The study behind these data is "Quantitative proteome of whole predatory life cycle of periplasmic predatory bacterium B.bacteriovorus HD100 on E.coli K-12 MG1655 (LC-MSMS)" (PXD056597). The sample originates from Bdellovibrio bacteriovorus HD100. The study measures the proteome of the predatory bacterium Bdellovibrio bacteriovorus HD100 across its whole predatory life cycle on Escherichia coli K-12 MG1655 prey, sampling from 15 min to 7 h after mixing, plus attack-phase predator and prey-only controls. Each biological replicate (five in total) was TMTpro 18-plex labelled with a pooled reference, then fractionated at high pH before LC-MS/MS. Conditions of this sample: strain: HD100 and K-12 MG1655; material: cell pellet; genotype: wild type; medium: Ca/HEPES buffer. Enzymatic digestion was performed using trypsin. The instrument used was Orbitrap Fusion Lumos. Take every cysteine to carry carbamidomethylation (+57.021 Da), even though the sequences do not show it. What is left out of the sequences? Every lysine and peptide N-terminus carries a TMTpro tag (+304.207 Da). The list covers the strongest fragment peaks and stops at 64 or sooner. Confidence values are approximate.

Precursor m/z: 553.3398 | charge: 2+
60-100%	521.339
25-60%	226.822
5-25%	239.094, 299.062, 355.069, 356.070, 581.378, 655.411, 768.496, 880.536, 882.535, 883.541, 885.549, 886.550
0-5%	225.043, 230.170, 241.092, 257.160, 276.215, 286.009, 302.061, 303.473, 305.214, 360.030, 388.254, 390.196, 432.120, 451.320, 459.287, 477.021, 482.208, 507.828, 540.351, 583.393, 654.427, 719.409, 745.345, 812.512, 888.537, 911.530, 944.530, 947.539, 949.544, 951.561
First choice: M[+15.9949]APVIVR (good)
PTMs: oxidation on M1
Molecular formula: C43[13C]7H89N11[15N]2O12S
Monoisotopic mass: 1104.6650 Da
Mass error: +0.1 ppm
Share of listed intensity explained: 38%
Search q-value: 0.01
From protein: NADH-quinone oxidoreductase subunit B (nuoB, Q6MIR4)
Residues: 98-104
Protein's organism: Bdellovibrio bacteriovorus
Identified fragments: 583.393 -> y5+, 654.427 -> y6+, 719.409 -> b4+, 257.160 -> y2-NH3+, 459.287 -> b2-CH4SO+, 655.411 -> b4-CH4SO+, 768.496 -> b5-CH4SO+, 521.339 -> p-CH4SO++, 305.214 -> intact tag